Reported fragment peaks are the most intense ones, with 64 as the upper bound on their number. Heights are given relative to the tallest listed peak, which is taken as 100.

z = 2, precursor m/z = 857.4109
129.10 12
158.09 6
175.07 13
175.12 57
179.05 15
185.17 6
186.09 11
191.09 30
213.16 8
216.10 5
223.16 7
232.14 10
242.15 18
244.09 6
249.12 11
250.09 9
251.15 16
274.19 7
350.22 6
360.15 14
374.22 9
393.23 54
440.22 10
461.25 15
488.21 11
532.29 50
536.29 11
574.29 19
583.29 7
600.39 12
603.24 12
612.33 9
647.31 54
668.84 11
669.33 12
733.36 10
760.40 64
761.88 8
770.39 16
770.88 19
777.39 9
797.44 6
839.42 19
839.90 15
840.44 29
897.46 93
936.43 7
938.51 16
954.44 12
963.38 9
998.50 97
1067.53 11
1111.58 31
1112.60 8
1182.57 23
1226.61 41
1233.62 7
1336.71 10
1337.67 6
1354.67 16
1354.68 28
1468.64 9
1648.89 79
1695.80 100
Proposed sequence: SSGQQDLTHLDASGAAR - 99%
Chemical formula: C68H112N24O28; Calculated mass: 1712.8078 Da; Intensity explained: 54%; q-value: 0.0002; Protein's organism: Streptomyces rimosus; Order taken from the database: G3-Q4, G14-A15
Assignments:
y1 +R 175.12
y4 +GAA 374.22
y5 +S 461.25
y6 +A 532.29
y7 +D 647.31
y8 +L 760.40
y9 +H 897.46
y10 +T 998.50
y11 +L 1111.58
y12 +D 1226.61
y13 +Q 1354.67
y15++ +GQ 770.39
b2 +SS 175.07
b4 +GQ 360.15
b5 +Q 488.21
b6 +D 603.24
b9 +LTH 954.44
b10 +L 1067.53
b15 1468.64
y1-NH3 158.09
y9-H2O++ 440.22
y13-NH3 1337.67
y13-H2O++ 668.84
y13-NH3++ 669.33
y14-NH3++ 733.36
y15-NH3++ 761.88
b9-H2O 936.43
internal GQ 186.09
internal ASG 216.10
internal HL-CO 223.16
internal QD 244.09
internal HL 251.15

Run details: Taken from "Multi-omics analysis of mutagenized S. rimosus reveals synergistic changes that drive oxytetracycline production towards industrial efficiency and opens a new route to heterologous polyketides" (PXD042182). Sample organism: Streptomyces rimosus subsp. rimosus. The sample: material: cells. Protease for the digest: trypsin. What were the spectra measured on? Q Exactive HF. Fragments with a clear isotope pattern were recalculated as singly charged ions.